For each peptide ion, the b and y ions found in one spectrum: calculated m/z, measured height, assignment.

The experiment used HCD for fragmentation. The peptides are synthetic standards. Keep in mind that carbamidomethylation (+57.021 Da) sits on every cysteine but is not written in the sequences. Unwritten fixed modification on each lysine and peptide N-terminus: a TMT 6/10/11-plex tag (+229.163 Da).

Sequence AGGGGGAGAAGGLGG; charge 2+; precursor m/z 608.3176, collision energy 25
133.061  0.050 "y2"
246.145  0.217 "y3"
301.207  0.017 "b1"
303.166  0.100 "y4"
360.188  0.200 "y5"
431.225  0.167 "y6"
472.272  0.033 "b4"
502.262  0.017 "y7"
529.293  0.033 "b5"
559.283  0.033 "y8"
586.315  0.067 "b6"
657.352  0.200 "b7"
714.373  0.250 "b8"
785.410  0.517 "b9"
856.447  0.450 "b10"
913.469  0.200 "b11"
970.490  1.000 "b12"

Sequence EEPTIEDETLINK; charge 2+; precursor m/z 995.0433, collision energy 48
359.213  1.000 "b1"
376.276  0.230 "y1"
488.255  0.510 "b2"
490.319  0.200 "y2"
585.308  0.100 "b3"
603.403  0.060 "y3"
686.356  0.180 "b4"
716.487  0.020 "y4"
799.440  0.050 "b5"
928.482  0.030 "b6"
1043.509  0.080 "b7"
1172.552  0.020 "b8"

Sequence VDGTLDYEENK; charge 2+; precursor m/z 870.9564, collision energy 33
329.239  0.330 "b1"
376.276  0.230 "y1"
444.266  1.000 "b2"
490.319  0.320 "y2"
501.287  0.080 "b3"
602.335  0.200 "b4"
619.361  0.260 "y3"
715.419  0.120 "b5"
748.404  0.130 "y4"
830.446  0.780 "b6"
911.467  0.560 "y5"
993.509  0.080 "b7"
1026.494  0.200 "y6"
1122.552  0.160 "b8"
1139.578  0.110 "y7"
1251.594  0.130 "b9"
1297.647  0.490 "y9"
1365.637  0.070 "b10"
1412.674  0.270 "y10"

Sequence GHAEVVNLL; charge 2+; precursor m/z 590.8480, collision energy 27
245.186  0.060 "y2"
312.669  0.140 "b4 2+"
362.203  0.350 "b5 2+"
411.737  0.240 "b6 2+"
424.251  0.020 "b2"
458.297  0.010 "y4"
468.759  1.000 "b7 2+"
495.288  0.020 "b3"
525.301  0.340 "b8 2+"
624.330  0.080 "b4"
723.399  0.110 "b5"
822.467  0.130 "b6"
936.510  0.070 "b7"

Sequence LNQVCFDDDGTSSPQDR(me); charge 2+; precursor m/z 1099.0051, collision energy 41
189.135  1.000 "y1"
304.162  0.070 "y2"
343.254  0.480 "b1"
457.297  0.540 "b2"
529.273  0.230 "y4"
585.356  0.700 "b3"
616.305  0.070 "y5"
684.424  0.270 "b4"
703.337  0.050 "y6"
804.385  0.020 "y7"
844.455  0.120 "b5"
861.406  0.460 "y8"
976.433  0.170 "y9"
991.523  0.030 "b6"
1091.460  0.110 "y10"
1106.550  0.080 "b7"
1206.487  0.020 "y11"
1221.577  0.040 "b8"
1336.604  0.050 "b9"

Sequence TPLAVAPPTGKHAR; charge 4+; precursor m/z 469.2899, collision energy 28
175.119  0.020 "y1"
331.218  0.050 "b1"
332.536  0.030 "y7 3+"
364.887  0.380 "y8 3+"
388.566  0.020 "y9 3+"
449.775  0.020 "y6 2+"
498.301  0.320 "y7 2+"
541.355  0.090 "b3"
546.827  1.000 "y8 2+"
582.346  0.250 "y9 2+"
612.392  0.360 "b4"
631.880  0.050 "y10 2+"
667.399  0.030 "y11 2+"
711.460  0.100 "b5"
782.497  0.050 "b6"

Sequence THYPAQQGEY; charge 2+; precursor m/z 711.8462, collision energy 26
182.081  0.040 "y1"
311.124  0.020 "y2"
331.218  0.030 "b1"
368.145  0.010 "y3"
400.219  0.050 "b5 2+"
464.248  0.220 "b6 2+"
468.277  0.200 "b2"
496.204  0.100 "y4"
528.277  0.480 "b7 2+"
556.788  0.360 "b8 2+"
621.309  1.000 "b9 2+"
624.262  0.050 "y5"
631.340  0.710 "b3"
695.299  0.020 "y6"
728.393  0.020 "b4"
792.352  0.310 "y7"
799.430  0.230 "b5"
927.489  0.400 "b6"
955.416  0.080 "y8"
1055.547  0.070 "b7"
1112.569  0.040 "b8"

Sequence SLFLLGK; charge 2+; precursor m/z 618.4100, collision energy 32
317.202  0.500 "b1"
376.276  0.250 "y1"
430.286  0.680 "b2"
433.297  1.000 "y2"
546.381  0.860 "y3"
577.355  0.760 "b3"
659.465  0.700 "y4"
690.439  0.850 "b4"
803.523  0.640 "b5"
806.534  0.720 "y5"
860.544  0.150 "b6"
919.618  0.390 "y6"

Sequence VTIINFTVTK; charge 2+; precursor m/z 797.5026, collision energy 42
329.239  0.640 "b1"
376.276  0.440 "y1"
430.286  1.000 "b2"
477.323  0.500 "y2"
543.370  0.670 "b3"
576.392  0.210 "y3"
656.454  0.320 "b4"
677.440  0.190 "y4"
770.497  0.270 "b5"
824.508  0.120 "y5"
917.566  0.100 "b6"
938.551  0.160 "y6"
1018.613  0.070 "b7"
1051.635  0.090 "y7"
1164.719  0.030 "y8"
1218.729  0.010 "b9"
1265.767  0.040 "y9"

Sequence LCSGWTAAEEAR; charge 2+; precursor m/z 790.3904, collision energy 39
175.119  0.950 "y1"
246.156  1.000 "y2"
343.254  0.780 "b1"
375.199  0.290 "y3"
503.285  0.250 "b2"
575.278  0.090 "y5"
590.317  0.170 "b3"
646.315  0.150 "y6"
647.338  0.430 "b4"
747.363  0.200 "y7"
833.418  0.330 "b5"
933.442  0.070 "y8"
934.465  0.290 "b6"
990.464  0.180 "y9"
1005.503  0.250 "b7"
1076.540  0.190 "b8"
1077.496  0.250 "y10"
1205.582  0.170 "b9"
1237.527  0.360 "y11"
1334.625  0.090 "b10"